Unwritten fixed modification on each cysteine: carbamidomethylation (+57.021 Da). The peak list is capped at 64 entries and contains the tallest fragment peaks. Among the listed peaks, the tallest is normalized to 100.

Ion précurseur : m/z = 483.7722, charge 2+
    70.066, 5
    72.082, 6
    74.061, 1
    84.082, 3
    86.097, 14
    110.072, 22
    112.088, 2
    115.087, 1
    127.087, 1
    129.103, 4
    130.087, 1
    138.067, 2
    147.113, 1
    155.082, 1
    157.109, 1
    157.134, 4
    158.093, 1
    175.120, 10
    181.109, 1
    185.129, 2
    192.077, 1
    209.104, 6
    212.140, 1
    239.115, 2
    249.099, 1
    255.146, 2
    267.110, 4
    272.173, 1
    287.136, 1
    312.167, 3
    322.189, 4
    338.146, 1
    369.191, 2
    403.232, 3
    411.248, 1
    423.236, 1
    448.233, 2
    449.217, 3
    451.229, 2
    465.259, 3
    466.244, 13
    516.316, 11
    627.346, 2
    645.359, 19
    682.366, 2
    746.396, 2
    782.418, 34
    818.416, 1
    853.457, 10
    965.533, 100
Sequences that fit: {"IAHEIVER": 0.99}
PTMs: none
Calculated monoisotopic mass: 965.5294 Da
Error: +0.4 ppm
Intensity explained: 51%
Cleavages seen: 6 of 7
Measured neutral mass: 965.530 Da
Peak annotations: imm V (72.082), imm L/I (86.097), imm H (110.072), imm R-17 (112.088), y1-18 (157.109), a2 (157.134), y1-17 (158.093), y1 (175.120), int. AH-28 (181.109), b2 (185.129), int. AH (209.104), int. HE-28 (239.115), int. HE-18 (249.099), int. HE (267.110), y2-17 (287.136), b3 (322.189), int. AHE (338.146), y3 (403.232), a4 (423.236), b4 (451.229), y4 (516.316), y5-18 (627.346), y5 (645.359), y6 (782.418), y7 (853.457)

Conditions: The specimen is from Streptomyces rimosus subsp. rimosus. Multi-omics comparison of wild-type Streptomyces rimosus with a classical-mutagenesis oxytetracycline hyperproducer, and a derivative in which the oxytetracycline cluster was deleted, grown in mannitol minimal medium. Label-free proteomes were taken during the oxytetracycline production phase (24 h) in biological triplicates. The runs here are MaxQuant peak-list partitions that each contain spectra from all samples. Digestion protease: trypsin. The data come from Q Exactive HF. These are deconvoluted peaks, so an ion of higher charge, the precursor included, can appear at its 1+ m/z.